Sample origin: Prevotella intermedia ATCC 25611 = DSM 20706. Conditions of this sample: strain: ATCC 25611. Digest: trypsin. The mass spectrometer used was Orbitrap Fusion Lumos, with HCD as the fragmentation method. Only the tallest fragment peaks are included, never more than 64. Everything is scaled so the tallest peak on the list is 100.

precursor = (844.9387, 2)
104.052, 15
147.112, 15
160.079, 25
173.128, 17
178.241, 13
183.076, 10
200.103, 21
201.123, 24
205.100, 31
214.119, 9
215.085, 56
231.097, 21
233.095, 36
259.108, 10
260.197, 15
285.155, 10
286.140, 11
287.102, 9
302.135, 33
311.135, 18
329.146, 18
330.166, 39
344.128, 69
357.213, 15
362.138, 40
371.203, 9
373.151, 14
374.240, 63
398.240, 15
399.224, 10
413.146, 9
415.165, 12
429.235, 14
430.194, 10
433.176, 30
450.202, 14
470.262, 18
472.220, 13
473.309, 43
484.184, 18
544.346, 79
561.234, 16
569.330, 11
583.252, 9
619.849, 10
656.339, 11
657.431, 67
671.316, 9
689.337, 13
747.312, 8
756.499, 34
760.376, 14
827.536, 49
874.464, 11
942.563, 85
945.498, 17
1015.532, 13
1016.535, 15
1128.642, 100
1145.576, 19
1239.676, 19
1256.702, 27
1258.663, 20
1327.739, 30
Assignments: 147.112 -> y1 | 260.197 -> y2 | 374.240 -> y3 | 473.309 -> y4 | 544.346 -> y5 | 657.431 -> y6 | 756.499 -> y7 | 827.536 -> y8 | 942.563 -> y9 | 1128.642 -> y10 | 1256.702 -> y11 | 1327.739 -> y12 | 233.095 -> b2 | 362.138 -> b3 | 433.176 -> b4 | 561.234 -> b5 | 747.312 -> b6 | 357.213 -> y3-NH3 | 1239.676 -> y11-NH3 | 619.849 -> y11-H2O++ | 215.085 -> b2-H2O | 344.128 -> b3-H2O | 415.165 -> b4-H2O | 205.100 -> a2 | 200.103 -> int AQ | 214.119 -> int VN | 231.097 -> int TE | 285.155 -> int AVN | 286.140 -> int DAV | 302.135 -> int TEA | 311.135 -> int EAQ-H2O | 329.146 -> int EAQ | 373.151 -> int WDA | 398.240 -> int IAVN | 399.224 -> int DAVI | 430.194 -> int TEAQ | 472.220 -> int WDAV | 104.052 -> M immonium
Matches:
1) MTEAQWDAVIAVNLK (confidence 0.99)
Modifications: none
Precursor error: +1.5 ppm
Matched intensity: 75%
Bonds covered: 13 of 14
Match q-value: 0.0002
Taxon: Prevotella intermedia
Precursor neutral mass: 1687.863 Da
Order taken from the database: M1-T2